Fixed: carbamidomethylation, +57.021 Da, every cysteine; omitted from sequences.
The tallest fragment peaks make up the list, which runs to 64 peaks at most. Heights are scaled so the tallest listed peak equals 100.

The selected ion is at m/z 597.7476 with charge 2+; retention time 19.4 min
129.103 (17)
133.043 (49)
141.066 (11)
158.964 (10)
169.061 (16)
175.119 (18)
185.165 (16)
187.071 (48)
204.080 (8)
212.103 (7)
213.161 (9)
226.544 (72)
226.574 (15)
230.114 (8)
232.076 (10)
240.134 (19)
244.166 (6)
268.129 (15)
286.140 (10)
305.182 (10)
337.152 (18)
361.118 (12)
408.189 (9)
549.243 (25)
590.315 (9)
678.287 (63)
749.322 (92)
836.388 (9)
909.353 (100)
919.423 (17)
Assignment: EGVCAEENMR
Confidence: confident
Could also be: -
Mods: only the fixed ones; Mass error: +0.1 ppm; Intensity explained: 64%; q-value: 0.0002
Annotation: imm C(cam) 133.043, b2-H2O 169.061, y1 175.119, b2 187.071, int. CA-CO 204.080, int. CA 232.076, b3-H2O 268.129, b3 286.140, int. CAE 361.118, y4 549.243, y5 678.287, y6 749.322, y7 909.353

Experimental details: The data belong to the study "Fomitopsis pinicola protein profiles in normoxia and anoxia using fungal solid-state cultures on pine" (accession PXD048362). Origin (species): Fomitopsis pinicola. Enzyme: trypsin. Instrument for these spectra: Orbitrap Exploris 480.